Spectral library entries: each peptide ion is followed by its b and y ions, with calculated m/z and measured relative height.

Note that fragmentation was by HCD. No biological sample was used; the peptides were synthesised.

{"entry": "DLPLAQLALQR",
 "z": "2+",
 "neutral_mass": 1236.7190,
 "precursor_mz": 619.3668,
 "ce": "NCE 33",
 "MZ": [175.119, 229.118, 303.178, 326.171, 416.262, 439.255, 456.785, 487.299, 505.311, 510.292, 600.383, 638.351, 728.441, 799.478, 912.562, 1009.615],
 "h": [12, 13, 9, 17, 16, 4, 1, 34, 100, 4, 28, 1, 34, 72, 21, 29],
 "ion": ["y1", "b2", "y2", "b3", "y3", "b4", "y8^2+", "y4", "y9^2+", "b5", "y5", "b6", "y6", "y7", "y8", "y9"]}

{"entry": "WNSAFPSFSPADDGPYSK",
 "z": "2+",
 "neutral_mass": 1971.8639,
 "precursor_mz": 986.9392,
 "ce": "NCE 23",
 "MZ": [301.130, 388.162, 459.199, 551.282, 606.267, 666.309, 684.309, 757.844, 836.878, 937.420, 949.426, 1024.452, 1036.458, 1183.527, 1270.559, 1367.611, 1514.680],
 "h": [10, 8, 10, 10, 46, 5, 10, 13, 8, 8, 18, 5, 18, 5, 5, 100, 10],
 "ion": ["b2", "b3", "b4", "y5", "b5", "y6", "y13^2+", "y14^2+", "y16^2+", "b8", "y9", "b9", "y10", "y11", "y12", "y13", "y14"]}

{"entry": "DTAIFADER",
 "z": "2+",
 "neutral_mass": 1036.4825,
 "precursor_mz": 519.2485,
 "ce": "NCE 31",
 "MZ": [175.119, 217.082, 288.119, 304.162, 319.151, 375.693, 401.203, 419.188, 490.226, 548.271, 637.294, 750.378, 821.415],
 "h": [15, 16, 30, 37, 2, 2, 9, 6, 24, 1, 100, 32, 27],
 "ion": ["y1", "b2", "b3", "y2", "y5^2+", "y6^2+", "b4", "y3", "y4", "b5", "y5", "y6", "y7"]}

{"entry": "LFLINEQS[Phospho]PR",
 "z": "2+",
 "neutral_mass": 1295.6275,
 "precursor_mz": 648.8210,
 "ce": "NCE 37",
 "MZ": [175.119, 261.160, 272.172, 374.244, 810.314, 923.398, 1036.482],
 "h": [32, 100, 65, 14, 21, 14, 10],
 "ion": ["y1", "b2", "y2", "b3", "y6", "y7", "y8"]}

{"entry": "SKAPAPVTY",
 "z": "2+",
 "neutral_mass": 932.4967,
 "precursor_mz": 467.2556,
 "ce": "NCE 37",
 "MZ": [182.081, 216.134, 228.134, 276.661, 283.129, 287.171, 384.224, 455.261, 479.250, 552.314, 651.382, 718.377, 752.430],
 "h": [100, 18, 9, 20, 69, 14, 10, 61, 6, 5, 16, 1, 2],
 "ion": ["y1", "b2", "b5^2+", "b6^2+", "y2", "b3", "b4", "b5", "y4", "b6", "b7", "y7", "b8"]}

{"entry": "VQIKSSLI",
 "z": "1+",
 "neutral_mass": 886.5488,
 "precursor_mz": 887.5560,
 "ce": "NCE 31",
 "MZ": [228.134, 341.218, 469.313, 547.345, 556.345, 643.377, 660.429, 756.461],
 "h": [100, 30, 7, 36, 23, 15, 22, 24],
 "ion": ["b2", "b3", "b4", "y5", "b5", "b6", "y6", "b7"]}

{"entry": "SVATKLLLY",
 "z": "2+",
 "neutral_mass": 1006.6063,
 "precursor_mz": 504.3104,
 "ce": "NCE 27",
 "MZ": [182.081, 187.108, 258.145, 295.165, 357.231, 359.193, 411.260, 413.773, 487.287, 521.333, 600.372, 649.428, 713.456, 750.476, 821.513, 826.540],
 "h": [70, 100, 12, 22, 2, 4, 1, 1, 2, 2, 8, 7, 25, 16, 88, 18],
 "ion": ["y1", "b2", "b3", "y2", "b7^2+", "b4", "y7^2+", "b8^2+", "b5", "y4", "b6", "y5", "b7", "y6", "y7", "b8"]}

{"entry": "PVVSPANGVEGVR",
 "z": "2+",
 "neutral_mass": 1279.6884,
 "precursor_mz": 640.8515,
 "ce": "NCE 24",
 "MZ": [175.119, 197.128, 296.197, 331.209, 383.229, 449.741, 460.251, 480.282, 493.257, 542.791, 551.319, 592.325, 616.341, 665.362, 730.384, 801.421, 898.474, 950.494, 985.506, 1084.575, 1106.584, 1183.643],
 "h": [3, 76, 46, 5, 47, 18, 3, 3, 10, 7, 3, 2, 9, 2, 5, 5, 100, 2, 83, 82, 1, 5],
 "ion": ["y1", "b2", "b3", "y3", "b4", "y9^2+", "y4", "b5", "y10^2+", "y11^2+", "b6", "y12^2+", "y6", "b7", "y7", "y8", "y9", "b10", "y10", "y11", "b12", "y12"]}

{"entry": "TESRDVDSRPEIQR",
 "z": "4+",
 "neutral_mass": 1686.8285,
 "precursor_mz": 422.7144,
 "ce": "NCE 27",
 "MZ": [175.119, 231.098, 295.132, 321.682, 416.262, 443.249, 457.576, 486.587, 500.762, 529.601, 550.296, 589.258, 607.810, 642.357],
 "h": [2, 6, 1, 2, 1, 95, 1, 100, 14, 66, 3, 1, 3, 4],
 "ion": ["y1", "b2", "b5^2+", "y5^2+", "y3", "y7^2+", "y11^3+", "y12^3+", "y8^2+", "y13^3+", "y9^2+", "b5", "y10^2+", "y5"]}

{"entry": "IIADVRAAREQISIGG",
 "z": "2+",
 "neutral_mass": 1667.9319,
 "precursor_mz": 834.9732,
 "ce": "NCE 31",
 "MZ": [227.175, 246.145, 333.177, 413.239, 548.317, 612.346, 628.857, 668.409, 668.888, 686.371, 712.404, 768.946, 810.483, 859.463, 1001.537, 1256.707],
 "h": [4, 2, 2, 1, 4, 1, 100, 3, 3, 4, 3, 2, 1, 1, 4, 1],
 "ion": ["b2", "y3", "y4", "b4", "b10^2+", "b11^2+", "y12^2+", "b6", "b12^2+", "y13^2+", "b13^2+", "b14^2+", "b8", "y8", "y10", "y12"]}

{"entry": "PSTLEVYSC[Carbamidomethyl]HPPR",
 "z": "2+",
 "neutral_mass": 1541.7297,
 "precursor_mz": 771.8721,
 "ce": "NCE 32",
 "MZ": [175.119, 185.092, 272.172, 286.140, 369.224, 506.283, 528.266, 627.335, 666.314, 723.346, 753.346, 916.409, 1015.478, 1144.520, 1174.520, 1257.604, 1358.652, 1445.684],
 "h": [42, 25, 50, 33, 100, 17, 25, 8, 17, 25, 58, 100, 75, 67, 17, 17, 8, 8],
 "ion": ["y1", "b2", "y2", "b3", "y3", "y4", "b5", "b6", "y5", "y12^2+", "y6", "y7", "y8", "y9", "b10", "y10", "y11", "y12"]}